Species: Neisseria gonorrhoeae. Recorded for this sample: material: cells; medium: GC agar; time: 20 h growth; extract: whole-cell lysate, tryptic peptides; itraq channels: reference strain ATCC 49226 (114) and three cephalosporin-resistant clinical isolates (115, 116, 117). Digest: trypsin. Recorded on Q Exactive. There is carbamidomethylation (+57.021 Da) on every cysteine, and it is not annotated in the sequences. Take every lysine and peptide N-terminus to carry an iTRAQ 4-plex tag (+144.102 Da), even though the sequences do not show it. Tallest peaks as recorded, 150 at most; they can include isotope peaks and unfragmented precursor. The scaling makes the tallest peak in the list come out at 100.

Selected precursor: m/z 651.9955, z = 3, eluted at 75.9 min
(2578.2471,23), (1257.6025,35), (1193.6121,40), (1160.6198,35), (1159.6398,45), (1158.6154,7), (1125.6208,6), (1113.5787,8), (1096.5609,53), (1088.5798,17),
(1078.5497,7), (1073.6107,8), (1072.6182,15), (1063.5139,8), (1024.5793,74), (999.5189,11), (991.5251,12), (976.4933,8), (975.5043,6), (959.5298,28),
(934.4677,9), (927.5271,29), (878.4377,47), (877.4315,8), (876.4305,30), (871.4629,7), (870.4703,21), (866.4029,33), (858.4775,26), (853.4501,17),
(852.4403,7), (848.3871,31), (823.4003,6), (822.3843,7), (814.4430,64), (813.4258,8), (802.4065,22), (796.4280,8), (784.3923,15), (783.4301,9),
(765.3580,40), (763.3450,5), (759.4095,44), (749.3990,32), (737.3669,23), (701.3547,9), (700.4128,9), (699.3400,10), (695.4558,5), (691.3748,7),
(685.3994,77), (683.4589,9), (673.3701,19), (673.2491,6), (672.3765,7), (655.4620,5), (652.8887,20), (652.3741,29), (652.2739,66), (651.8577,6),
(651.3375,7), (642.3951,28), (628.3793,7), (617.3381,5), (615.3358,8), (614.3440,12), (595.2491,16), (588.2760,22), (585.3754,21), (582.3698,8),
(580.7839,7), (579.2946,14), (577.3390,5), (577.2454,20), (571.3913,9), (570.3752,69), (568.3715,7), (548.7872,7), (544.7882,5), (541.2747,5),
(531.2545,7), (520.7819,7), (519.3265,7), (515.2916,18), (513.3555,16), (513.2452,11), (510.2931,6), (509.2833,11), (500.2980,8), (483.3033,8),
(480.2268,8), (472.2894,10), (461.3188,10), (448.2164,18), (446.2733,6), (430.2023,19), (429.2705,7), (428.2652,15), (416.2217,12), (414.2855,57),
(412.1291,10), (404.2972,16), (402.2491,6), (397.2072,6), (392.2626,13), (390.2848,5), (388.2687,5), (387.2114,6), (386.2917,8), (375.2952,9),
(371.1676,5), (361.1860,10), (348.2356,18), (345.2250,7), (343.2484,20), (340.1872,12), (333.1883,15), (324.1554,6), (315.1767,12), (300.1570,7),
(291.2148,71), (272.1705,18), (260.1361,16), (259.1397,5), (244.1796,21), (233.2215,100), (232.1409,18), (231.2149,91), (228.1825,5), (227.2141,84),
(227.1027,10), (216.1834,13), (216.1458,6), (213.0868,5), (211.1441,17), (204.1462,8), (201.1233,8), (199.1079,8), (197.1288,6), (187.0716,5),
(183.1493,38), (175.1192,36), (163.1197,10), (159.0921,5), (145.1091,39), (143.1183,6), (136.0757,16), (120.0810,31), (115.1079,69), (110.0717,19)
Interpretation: DTSM[+15.9949]GLTPLEGLVM[+15.9949]GTR
How sure: confident
Next best: -
Modified residues: oxidation on M4 and oxidation on M14 | Chemical formula: C78[13C]3H140N21[15N]O29S2 | Error: -1.1 ppm | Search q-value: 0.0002
Ion assignments: 175.1192 y1, 333.1883 y3, 480.2268 y4, 579.2946 y5, 749.3990 y7, 878.4377 y8, 991.5251 y9, 1088.5798 y10, 544.7882 y10++, 260.1361 b1, 361.1860 b2, 448.2164 b3, 595.2491 b4, 765.3580 b6, 866.4029 b7, 259.1397 y2-NH3, 315.1767 y3-H2O, 515.2916 y5-CH4SO, 628.3793 y6-CH4SO, 685.3994 y7-CH4SO, 814.4430 y8-CH4SO, 927.5271 y9-CH4SO, 1024.5793 y10-CH4SO, 1125.6208 y11-CH4SO, 430.2023 b3-H2O, 531.2545 b4-CH4SO, 577.2454 b4-H2O, 588.2760 b5-CH4SO, 701.3547 b6-CH4SO, 802.4065 b7-CH4SO, 848.3871 b7-H2O, 232.1409 a1, 737.3669 a6, 145.1091 cleaved tag, 115.1079 reporter ion